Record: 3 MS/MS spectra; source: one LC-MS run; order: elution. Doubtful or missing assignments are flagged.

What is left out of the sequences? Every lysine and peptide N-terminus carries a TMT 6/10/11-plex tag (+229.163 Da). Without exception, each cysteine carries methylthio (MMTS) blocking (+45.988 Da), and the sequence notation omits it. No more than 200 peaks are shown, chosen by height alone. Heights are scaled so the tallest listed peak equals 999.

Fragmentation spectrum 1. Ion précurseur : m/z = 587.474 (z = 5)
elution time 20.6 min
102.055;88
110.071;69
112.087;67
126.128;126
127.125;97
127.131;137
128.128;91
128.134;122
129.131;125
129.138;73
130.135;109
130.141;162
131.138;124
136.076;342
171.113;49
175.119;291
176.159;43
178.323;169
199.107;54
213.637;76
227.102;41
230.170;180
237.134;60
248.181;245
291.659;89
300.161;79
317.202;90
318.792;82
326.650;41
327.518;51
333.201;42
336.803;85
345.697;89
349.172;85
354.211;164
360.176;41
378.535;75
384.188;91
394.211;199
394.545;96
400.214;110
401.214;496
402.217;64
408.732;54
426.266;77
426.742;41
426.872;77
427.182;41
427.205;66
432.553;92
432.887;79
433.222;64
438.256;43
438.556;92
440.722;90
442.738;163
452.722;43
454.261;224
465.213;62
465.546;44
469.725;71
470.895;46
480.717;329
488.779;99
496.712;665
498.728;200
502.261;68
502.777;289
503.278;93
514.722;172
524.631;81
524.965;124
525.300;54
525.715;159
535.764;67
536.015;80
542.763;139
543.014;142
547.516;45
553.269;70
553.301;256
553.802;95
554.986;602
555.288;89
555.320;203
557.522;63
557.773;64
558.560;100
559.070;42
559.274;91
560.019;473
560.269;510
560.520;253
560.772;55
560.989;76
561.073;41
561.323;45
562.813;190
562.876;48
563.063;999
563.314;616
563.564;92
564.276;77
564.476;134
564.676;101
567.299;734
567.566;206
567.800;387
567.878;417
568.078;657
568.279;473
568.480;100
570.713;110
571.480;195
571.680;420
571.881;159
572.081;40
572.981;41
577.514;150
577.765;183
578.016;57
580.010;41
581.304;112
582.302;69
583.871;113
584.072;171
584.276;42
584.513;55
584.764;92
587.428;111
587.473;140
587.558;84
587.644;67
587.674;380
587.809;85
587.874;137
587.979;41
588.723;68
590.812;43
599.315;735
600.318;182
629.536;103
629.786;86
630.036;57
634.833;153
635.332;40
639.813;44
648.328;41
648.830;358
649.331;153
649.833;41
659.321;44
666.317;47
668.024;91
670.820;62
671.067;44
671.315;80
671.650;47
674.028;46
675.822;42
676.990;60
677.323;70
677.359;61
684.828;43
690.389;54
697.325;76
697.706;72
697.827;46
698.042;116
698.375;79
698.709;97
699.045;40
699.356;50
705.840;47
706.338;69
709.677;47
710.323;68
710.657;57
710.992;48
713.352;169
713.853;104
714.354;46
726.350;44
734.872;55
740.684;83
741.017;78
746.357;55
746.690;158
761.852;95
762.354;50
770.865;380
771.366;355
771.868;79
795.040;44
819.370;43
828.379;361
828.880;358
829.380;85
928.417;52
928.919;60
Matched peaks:
175.119  y1+ +R
401.214  y3+ +PE
502.261  y4+ +T
599.315  y5+ +P
300.161  y5++
360.176  y8+++ +RRS(ph)
426.872  y10+++ +AE
465.213  y11+++ +D
317.202  b1+ +S
454.261  b2+ +H
354.211  b4++ +PR
438.256  b6++ +PA
502.777  b7++ +E
567.299  b8++ +E
378.535  b8+++
648.830  b9++ +Y
713.352  b10++ +E
770.865  b11++ +D
828.379  b12++ +D
928.417  b14++ +AE
671.315  b15+++ +R
384.188  y3-NH3+
581.304  y5-H2O+
555.288  y9-H3PO4++
590.812  y10-H3PO4++
648.328  y11-H3PO4++
705.840  y12-H3PO4++
690.389  b4-NH3+
345.697  b4-NH3++
819.370  b12-H2O++
426.266  a2+
567.878  precursor-H3PO4^5
583.871  precursor-H2O^5
584.072  precursor-NH3^5
587.473  precursor^5
427.182  internal-PAEE
102.055  immonium E
110.071  immonium H
112.087  immonium R-NH3
136.076  immonium Y
230.170  tag ion
126.128  reporter
127.125  reporter
127.131  reporter
128.128  reporter
128.134  reporter
129.131  reporter
129.138  reporter
130.135  reporter
130.141  reporter
131.138  reporter
402.217  y3+ M+1
427.205  y10+++ M+1
465.546  y11+++ M+1
503.278  b7++ M+1
567.800  b8++ M+1
568.078  precursor-H3PO4^5 M+1
568.279  precursor-H3PO4^5 M+2
568.480  precursor-H3PO4^5 M+3
582.302  y5-H2O+ M+1
584.276  precursor-NH3^5 M+1
587.674  precursor^5 M+1
587.874  precursor^5 M+2
600.318  y5+ M+1
649.331  b9++ M+1
649.833  b9++ M+2
671.650  b15+++ M+1
706.338  y12-H3PO4++ M+1
713.853  b10++ M+1
714.354  b10++ M+2
771.366  b11++ M+1
771.868  b11++ M+2
828.880  b12++ M+1
829.380  b12++ M+2
928.919  b14++ M+1
Peptide call: SHPRPAEEYEDDAERRS(ph)PTPER [0.99]
Elemental formula: C116[13C]4H187N37[15N]O46P; Calculated monoisotopic mass: 2932.3304 Da; Cleavages seen: 16 of 21; From protein: Titin (Ttn, A2ASS6); Species: Mus musculus

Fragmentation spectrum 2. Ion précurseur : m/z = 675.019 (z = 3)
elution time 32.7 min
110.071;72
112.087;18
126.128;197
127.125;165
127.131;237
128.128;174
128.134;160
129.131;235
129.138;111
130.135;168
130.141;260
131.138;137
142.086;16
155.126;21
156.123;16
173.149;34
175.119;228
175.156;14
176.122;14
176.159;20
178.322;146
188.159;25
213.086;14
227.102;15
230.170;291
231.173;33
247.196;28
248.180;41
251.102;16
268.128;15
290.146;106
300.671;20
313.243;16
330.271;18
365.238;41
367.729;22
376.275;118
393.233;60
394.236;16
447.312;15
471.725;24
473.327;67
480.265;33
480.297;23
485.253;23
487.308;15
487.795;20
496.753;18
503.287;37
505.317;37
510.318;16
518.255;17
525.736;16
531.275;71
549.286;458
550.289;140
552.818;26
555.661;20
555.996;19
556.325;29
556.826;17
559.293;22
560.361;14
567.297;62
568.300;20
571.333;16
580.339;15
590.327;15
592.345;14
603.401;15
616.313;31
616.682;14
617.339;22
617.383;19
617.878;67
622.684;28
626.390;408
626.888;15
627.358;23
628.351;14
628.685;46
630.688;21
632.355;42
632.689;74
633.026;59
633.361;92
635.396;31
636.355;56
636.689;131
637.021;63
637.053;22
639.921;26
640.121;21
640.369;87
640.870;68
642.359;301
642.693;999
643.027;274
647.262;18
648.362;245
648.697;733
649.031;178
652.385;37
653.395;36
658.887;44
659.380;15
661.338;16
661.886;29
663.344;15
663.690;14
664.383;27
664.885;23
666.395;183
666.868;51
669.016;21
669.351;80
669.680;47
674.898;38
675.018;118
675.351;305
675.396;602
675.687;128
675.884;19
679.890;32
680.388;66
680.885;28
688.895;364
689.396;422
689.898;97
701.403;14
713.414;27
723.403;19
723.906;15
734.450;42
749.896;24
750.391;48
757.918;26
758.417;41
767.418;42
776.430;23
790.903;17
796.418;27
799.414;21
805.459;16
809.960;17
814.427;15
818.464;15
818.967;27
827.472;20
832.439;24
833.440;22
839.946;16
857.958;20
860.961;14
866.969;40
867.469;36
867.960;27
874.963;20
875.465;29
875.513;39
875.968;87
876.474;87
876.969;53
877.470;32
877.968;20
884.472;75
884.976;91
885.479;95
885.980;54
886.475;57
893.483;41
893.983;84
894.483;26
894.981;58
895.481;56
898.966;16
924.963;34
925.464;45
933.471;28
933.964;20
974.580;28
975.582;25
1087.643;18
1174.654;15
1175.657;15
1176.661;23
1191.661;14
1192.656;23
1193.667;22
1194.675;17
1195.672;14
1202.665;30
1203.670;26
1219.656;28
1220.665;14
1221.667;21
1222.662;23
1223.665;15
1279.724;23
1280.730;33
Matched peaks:
175.119  y1+ +R
290.146  y2+ +D
518.255  y4+ +VE
875.513  y5+ +K
974.580  y6+ +V
487.795  y6++
556.325  y7++ +H
1279.724  y9+ +PA
640.369  y9++
688.895  y10++ +P
393.233  b1+ +Y
480.265  b2+ +S
647.262  b3+ +S(ph)
924.963  b12++
679.890  y10-H2O++
680.388  y10-NH3++
723.403  y11-H3PO4++
549.286  b3-H3PO4+
814.427  b6-H3PO4+
818.464  b11-H3PO4++
365.238  a1+
642.359  precursor-H3PO4+++
669.016  precursor-H2O+++
675.018  precursor+++
701.403  internal-KVED
110.071  immonium H
112.087  immonium R-NH3
230.170  tag ion
126.128  reporter
127.125  reporter
127.131  reporter
128.128  reporter
128.134  reporter
129.131  reporter
129.138  reporter
130.135  reporter
130.141  reporter
131.138  reporter
176.122  y1+ M+1
231.173  tag ion M+1
394.236  b1+ M+1
550.289  b3-H3PO4+ M+1
556.826  y7++ M+1
640.870  y9++ M+1
680.885  y10-NH3++ M+1
689.396  y10++ M+1
689.898  y10++ M+2
723.906  y11-H3PO4++ M+1
818.967  b11-H3PO4++ M+1
925.464  b12++ M+1
975.582  y6+ M+1
1280.730  y9+ M+1
Peptide call: YSS(ph)PPAHVKVEDR [0.99]
Elemental formula: C81[13C]8H142N21[15N]2O28P; Calculated monoisotopic mass: 2022.0341 Da; Cleavages seen: 10 of 12; From protein: Titin (Ttn, A2ASS6); Species: Mus musculus

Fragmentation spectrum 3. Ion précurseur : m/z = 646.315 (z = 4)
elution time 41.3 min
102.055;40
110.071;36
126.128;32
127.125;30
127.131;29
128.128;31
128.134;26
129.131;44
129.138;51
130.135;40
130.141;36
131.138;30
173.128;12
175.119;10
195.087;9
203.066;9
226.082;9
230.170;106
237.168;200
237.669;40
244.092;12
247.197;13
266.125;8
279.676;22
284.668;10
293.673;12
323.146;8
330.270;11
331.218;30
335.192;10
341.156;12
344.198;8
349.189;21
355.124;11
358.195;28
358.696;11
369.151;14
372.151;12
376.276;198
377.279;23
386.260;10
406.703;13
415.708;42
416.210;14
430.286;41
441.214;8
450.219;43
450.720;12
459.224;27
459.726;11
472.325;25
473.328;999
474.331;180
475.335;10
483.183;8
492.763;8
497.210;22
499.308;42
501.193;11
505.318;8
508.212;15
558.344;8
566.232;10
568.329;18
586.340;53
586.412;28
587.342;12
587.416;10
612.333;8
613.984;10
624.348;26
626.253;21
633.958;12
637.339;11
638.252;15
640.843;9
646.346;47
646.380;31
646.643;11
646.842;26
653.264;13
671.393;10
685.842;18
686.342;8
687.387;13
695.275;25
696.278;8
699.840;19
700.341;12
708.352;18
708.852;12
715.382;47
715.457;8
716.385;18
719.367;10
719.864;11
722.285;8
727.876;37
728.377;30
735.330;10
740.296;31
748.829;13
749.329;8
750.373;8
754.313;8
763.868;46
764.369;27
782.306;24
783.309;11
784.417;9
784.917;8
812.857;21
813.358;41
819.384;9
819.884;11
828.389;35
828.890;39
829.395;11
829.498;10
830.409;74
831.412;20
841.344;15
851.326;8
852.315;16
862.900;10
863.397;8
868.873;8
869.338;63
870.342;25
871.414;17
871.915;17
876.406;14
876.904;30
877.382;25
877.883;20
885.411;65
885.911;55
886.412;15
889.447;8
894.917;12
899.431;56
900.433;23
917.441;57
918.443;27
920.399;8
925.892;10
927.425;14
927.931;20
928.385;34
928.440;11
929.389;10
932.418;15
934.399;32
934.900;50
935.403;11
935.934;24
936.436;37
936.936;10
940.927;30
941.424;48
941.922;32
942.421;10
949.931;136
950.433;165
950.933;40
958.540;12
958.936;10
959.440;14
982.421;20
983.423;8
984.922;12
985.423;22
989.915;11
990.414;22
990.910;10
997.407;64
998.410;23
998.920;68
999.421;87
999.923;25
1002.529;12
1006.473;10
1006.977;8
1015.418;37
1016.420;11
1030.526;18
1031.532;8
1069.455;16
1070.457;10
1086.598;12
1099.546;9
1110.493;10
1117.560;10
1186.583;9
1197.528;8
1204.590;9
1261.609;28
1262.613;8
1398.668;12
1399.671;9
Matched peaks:
376.276  y1+ +K
473.328  y2+ +P
237.168  y2++
586.412  y3+ +L
715.457  y4+ +E
829.498  y5+ +N
958.540  y6+ +E
1086.598  y7+ +Q
612.333  y8++ +H
640.843  y9++ +G
727.876  y11++ +SS
784.417  y12++ +L
331.218  b1+ +T
430.286  b2+ +V
813.358  b5+ +S(ph)SE
928.385  b6+ +D
1015.418  b7+ +S
748.829  b12++
812.857  b13++ +Q
877.382  b14++ +E
934.399  b15++ +N
998.920  b16++ +E
719.367  y11-NH3++
499.308  b3-H3PO4+
586.340  b4-H3PO4+
715.382  b5-H3PO4+
830.409  b6-H3PO4+
917.441  b7-H3PO4+
997.407  b7-H2O+
1030.526  b8-H3PO4+
1110.493  b8-H2O+
1117.560  b9-H3PO4+
1197.528  b9-H2O+
1204.590  b10-H3PO4+
1261.609  b11-H3PO4+
1398.668  b12-H3PO4+
699.840  b12-H3PO4++
763.868  b13-H3PO4++
828.389  b14-H3PO4++
885.411  b15-H3PO4++
925.892  b15-NH3++
949.931  b16-H3PO4++
989.915  b16-H2O++
990.414  b16-NH3++
1006.473  b17-H3PO4++
195.087  internal-GH
203.066  internal-DS
226.082  internal-EN-H2O
244.092  internal-EN
266.125  internal-HQ
323.146  internal-GHQ
369.151  internal-SSGH
372.151  internal-QEN
501.193  internal-QENE
102.055  immonium E
110.071  immonium H
230.170  tag ion
126.128  reporter
127.125  reporter
127.131  reporter
128.128  reporter
128.134  reporter
129.131  reporter
129.138  reporter
130.135  reporter
130.141  reporter
131.138  reporter
237.669  y2++ M+1
377.279  y1+ M+1
474.331  y2+ M+1
475.335  y2+ M+2
587.342  b4-H3PO4+ M+1
587.416  y3+ M+1
700.341  b12-H3PO4++ M+1
716.385  b5-H3PO4+ M+1
719.864  y11-NH3++ M+1
728.377  y11++ M+1
749.329  b12++ M+1
764.369  b13-H3PO4++ M+1
784.917  y12++ M+1
828.890  b14-H3PO4++ M+1
829.395  b14-H3PO4++ M+2
831.412  b6-H3PO4+ M+1
877.883  b14++ M+1
885.911  b15-H3PO4++ M+1
886.412  b15-H3PO4++ M+2
918.443  b7-H3PO4+ M+1
929.389  b6+ M+1
934.900  b15++ M+1
935.403  b15++ M+2
950.433  b16-H3PO4++ M+1
950.933  b16-H3PO4++ M+2
990.910  b16-NH3++ M+1
998.410  b7-H2O+ M+1
999.421  b16++ M+1
999.923  b16++ M+2
1006.977  b17-H3PO4++ M+1
1016.420  b7+ M+1
1031.532  b8-H3PO4+ M+1
1262.613  b11-H3PO4+ M+1
1399.671  b12-H3PO4+ M+1
Peptide call: TVS(ph)SEDSLSSGHQENELPK [0.80]; alternatively TVSS(ph)EDSLSSGHQENELPK [0.15]
From protein: Cardiac-enriched FHL2-interacting protein (CEFIP, D3Z1D3); Species: Mus musculus

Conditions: The sample originates from Mus musculus. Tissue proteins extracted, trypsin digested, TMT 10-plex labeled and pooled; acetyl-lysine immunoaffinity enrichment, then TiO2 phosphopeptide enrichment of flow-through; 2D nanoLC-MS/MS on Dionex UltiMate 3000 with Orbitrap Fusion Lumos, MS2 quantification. The sample: strain: C57BL/6J; material: quadriceps muscle; extract: TiO2 phosphopeptide enrichment (acetyl-lysine flow-through); sex: female; mixed groups: young, aged, aged + Corylin, pooled reference. Enzyme: trypsin. The mass spectrometer was Orbitrap Fusion Lumos.